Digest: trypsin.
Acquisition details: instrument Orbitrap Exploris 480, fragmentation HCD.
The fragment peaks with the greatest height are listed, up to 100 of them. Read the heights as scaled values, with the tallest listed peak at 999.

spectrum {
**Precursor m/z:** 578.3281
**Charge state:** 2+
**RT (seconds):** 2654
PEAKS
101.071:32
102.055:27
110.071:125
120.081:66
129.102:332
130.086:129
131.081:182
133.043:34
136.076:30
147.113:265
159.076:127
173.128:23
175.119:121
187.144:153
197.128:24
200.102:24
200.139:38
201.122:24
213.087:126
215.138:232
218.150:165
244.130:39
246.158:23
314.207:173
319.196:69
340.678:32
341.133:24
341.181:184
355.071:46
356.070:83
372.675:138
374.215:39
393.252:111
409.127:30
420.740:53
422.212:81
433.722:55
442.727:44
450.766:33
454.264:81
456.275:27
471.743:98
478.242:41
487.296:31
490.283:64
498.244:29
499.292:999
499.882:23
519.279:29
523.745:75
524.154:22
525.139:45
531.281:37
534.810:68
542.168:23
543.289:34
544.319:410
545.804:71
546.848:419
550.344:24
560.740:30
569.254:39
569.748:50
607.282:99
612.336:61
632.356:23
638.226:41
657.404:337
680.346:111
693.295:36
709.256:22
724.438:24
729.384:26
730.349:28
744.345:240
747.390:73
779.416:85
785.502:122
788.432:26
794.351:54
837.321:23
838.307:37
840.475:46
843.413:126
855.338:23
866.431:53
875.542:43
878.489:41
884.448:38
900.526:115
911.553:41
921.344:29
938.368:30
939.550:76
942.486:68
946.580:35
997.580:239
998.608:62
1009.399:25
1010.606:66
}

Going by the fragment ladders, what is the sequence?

The neutral mass is 1154.642 Da for the 2+ precursor at m/z 578.3281.

Start at 19.018 (water plus a proton) and follow the y series from the C-terminus:
y1 175.119: +156.101 = R
y2 246.158: +71.039 = A
y3 374.215: +128.057 = Q
y4 487.296: +113.081 = L/I
y5 544.319: +57.023 = G
y6 657.404: +113.085 = L/I
y7 785.502: +128.098 = K
y8 900.526: +115.024 = D
y9 997.580: +97.054 = P
Remaining mass between the last y ion and MH+: 158.07 = a gap that fits A + S, or G + T (order open)

In the b series, reading runs from the N-terminus and begins at a proton (1.007):
b2 159.076: +158.069 = a gap that fits A + S, or G + T (order open)
b ion 612.336: +453.260 = a stretch that the mass alone does not identify

Reading, N- to C-terminus: <158.069>PDKLGLQAR (unresolved stretches are given as masses). Leu and Ile weigh the same, so both are written L.

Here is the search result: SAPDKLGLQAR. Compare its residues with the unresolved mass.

SA accounts for the 158.069 gap (calc. 158.069).
The peptide's calculated mass is 1154.641 Da.

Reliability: 99%
Assigned peaks:
499.29 → y9(2+)
544.32 → y5
657.40 → y6
997.58 → y9
341.18 → internal PDK
131.08 → a2
159.08 → b2
785.50 → y7
175.12 → y1
900.53 → y8
393.25 → y7(2+)
454.26 → internal PDKL
534.81 → y10(2+)
490.28 → y9-H2O(2+)
612.34 → b6
374.22 → y3
450.77 → y8(2+)
101.07 → imm(Q)
487.30 → y4
246.16 → y2
Probably mixed in: TLVVHEVM(ox)GR (2+, m/z 578.81): b2 215.14, b3 314.21, y4 478.24, y5 607.28, y6 744.35, y7 843.41, y8 942.49